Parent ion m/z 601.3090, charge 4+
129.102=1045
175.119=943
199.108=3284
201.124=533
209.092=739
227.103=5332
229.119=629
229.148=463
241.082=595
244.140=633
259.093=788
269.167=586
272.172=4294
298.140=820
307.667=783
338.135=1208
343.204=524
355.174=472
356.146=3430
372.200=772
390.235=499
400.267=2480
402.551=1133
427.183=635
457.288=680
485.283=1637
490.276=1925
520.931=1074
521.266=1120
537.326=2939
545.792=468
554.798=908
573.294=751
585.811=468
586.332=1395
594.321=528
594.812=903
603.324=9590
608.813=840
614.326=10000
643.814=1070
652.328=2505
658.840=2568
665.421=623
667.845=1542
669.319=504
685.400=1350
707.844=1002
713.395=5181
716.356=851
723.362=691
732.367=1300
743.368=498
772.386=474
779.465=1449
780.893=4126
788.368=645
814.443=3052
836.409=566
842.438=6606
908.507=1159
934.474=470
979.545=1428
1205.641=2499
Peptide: SRQLEVEPEEPEAENKHKPR (confident, 99%)
Mass error: +3.4 ppm
Precursor neutral mass: 2401.207 Da
Order not shown by the fragments: S1-R2
Explained peaks:
b_5	614.326
y_10++	603.324
b_7	842.438
internal-EP	227.103
b_6	713.395
y_2	272.172
y_13++	780.893
internal-EPE	356.146
internal-EP-CO	199.108
a_7	814.443
y_4	537.326
y_11-H2O++	658.840
y_10	1205.641
y_3	400.267
y_8++	490.276
b_4	485.283
y_11++	667.845
y_6	779.465
y_8	979.545
a_5	586.332
a_6	685.400
y_12++	732.367
internal-EPE-H2O	338.135
y_7	908.507
y_10+++	402.551
y_13+++ M+1	521.266
y_13+++	520.931
y_1	175.119
y_9++	554.798
y_10-NH3++	594.812
internal-PEA	298.140
internal-EE	259.093
b_5++	307.667
b_3	372.200
internal-EP-H2O	209.092
y_12-H2O++	723.362
a_4	457.288
internal-EPEA	427.183
b_2	244.140
internal-EV	229.119
y_5	665.421
internal-EE-H2O	241.082
y_4++	269.167
y_14-H2O++	836.409
internal-EV-CO	201.124
y_10-H2O++	594.321
internal-PEAENK	669.319
y_6++	390.235
b_19+++	743.368
b_3-NH3	355.174
y_9-H2O++	545.792

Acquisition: In terms of species, the sample is from Homo sapiens. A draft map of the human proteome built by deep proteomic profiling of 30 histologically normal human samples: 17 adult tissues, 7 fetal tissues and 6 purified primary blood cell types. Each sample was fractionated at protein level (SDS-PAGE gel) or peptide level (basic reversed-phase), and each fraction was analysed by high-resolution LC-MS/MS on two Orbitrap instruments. Sample conditions: clinical group: histologically normal; time: fetal; material: liver; extract: basic reversed-phase peptide fractionation; method: basic reversed-phase fractionation, LTQ Orbitrap Elite; fraction: 19. The peptide ions were fragmented by HCD.